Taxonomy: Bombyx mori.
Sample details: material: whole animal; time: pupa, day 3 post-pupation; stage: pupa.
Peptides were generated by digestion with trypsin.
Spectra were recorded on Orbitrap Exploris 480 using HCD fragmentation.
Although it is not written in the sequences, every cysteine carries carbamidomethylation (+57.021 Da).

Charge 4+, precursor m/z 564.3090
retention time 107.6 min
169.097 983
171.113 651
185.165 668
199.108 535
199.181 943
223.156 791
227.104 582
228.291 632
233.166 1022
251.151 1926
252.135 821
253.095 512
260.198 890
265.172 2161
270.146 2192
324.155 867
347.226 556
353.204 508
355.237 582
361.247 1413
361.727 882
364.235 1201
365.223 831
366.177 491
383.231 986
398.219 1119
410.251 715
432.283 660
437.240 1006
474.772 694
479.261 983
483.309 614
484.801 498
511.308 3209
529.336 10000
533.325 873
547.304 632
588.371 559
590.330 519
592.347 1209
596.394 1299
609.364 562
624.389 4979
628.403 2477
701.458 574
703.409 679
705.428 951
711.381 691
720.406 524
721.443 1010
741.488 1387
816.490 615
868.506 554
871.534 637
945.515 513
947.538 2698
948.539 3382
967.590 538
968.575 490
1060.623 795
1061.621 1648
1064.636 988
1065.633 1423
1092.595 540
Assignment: LLDHILQPTMFEDIKEIAK
Reliability: 0.90
Lower-ranked matches: n/a
Modified residues: none
Chemical formula: C103H168N24O30S
Mass error: -0.4 ppm
Cleavages seen: 9 of 18
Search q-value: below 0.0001
Precursor neutral mass: 2253.207 Da
Marked peaks:
- y5, 588.371
- y6, 701.458
- y7, 816.490
- y8, 945.515
- y9, 1092.595
- y12(2+), 711.381
- b4, 479.261
- b5, 592.347
- b6, 705.428
- a2, 199.181
Further peaks fit a co-eluting peptide: IFLHLPPEIVPATLK (3+, m/z 563.34): y2 260.198, y3 361.247, y4 432.283, y5 529.336, b5 624.389, y6 628.403, b6 721.443, y7 741.488, b8 947.538, y9 967.590, b9 1060.623, y10 1064.636